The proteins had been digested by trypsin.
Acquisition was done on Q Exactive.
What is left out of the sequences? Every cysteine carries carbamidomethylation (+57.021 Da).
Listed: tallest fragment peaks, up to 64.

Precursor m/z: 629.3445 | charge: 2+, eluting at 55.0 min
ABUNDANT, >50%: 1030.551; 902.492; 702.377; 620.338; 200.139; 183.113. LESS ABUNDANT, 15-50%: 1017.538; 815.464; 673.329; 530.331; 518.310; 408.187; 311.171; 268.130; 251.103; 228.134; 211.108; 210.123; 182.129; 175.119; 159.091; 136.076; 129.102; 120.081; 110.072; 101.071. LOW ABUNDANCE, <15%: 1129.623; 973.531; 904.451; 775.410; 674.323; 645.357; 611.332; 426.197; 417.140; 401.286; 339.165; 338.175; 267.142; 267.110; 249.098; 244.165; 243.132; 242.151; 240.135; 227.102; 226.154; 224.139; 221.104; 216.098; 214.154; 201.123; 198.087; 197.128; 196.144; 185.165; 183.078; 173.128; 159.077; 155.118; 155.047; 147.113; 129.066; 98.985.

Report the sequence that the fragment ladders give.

A neutral mass of 1256.674 Da follows from the precursor at m/z 629.3445 with charge 2+.

Stepping through the y ions from the C-terminus, beginning from water plus a proton (19.018):
y1 175.119: +156.101 = R
y3 401.286: +226.167 = perhaps L/I + L/I
y4 530.331: +129.045 = E
y5 645.357: +115.026 = D
y6 702.377: +57.020 = G
y7 815.464: +113.087 = L/I
y8 902.492: +87.028 = S
y9 973.531: +71.039 = A
y10 1030.551: +57.020 = G
y11 1129.623: +99.072 = V
End of the y ladder to MH+: 128.06 = Q

Reading, N- to C-terminus: QVGASLGDE{226.167}R (unresolved stretches are given as masses). Leu and Ile weigh the same, so both are written L.

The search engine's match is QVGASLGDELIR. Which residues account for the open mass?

The gap of 226.167 is LI, calculated 226.168.
Whole peptide: calculated 1256.672 Da, measured 1256.674.

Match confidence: 0.99
Fragment annotation: y1 = 175.119, y3 = 401.286, y4 = 530.331, y5 = 645.357, y6 = 702.377, y7 = 815.464, y8 = 902.492, y9 = 973.531, y10 = 1030.551, y11 = 1129.623, b2 = 228.134, b2-H2O = 210.123, b2-NH3 = 211.108, b3-H2O = 267.142, b3-NH3 = 268.130, b4-NH3 = 339.165, b5-NH3 = 426.197, a1 = 101.071, a2 = 200.139, prec-H2O 2+ = 620.338, internal GA = 129.066, internal AS = 159.077, internal SL-CO = 173.128, internal SL-H2O = 183.113, internal GAS-H2O = 198.087, internal SL = 201.123, internal GAS = 216.098, internal EL = 243.132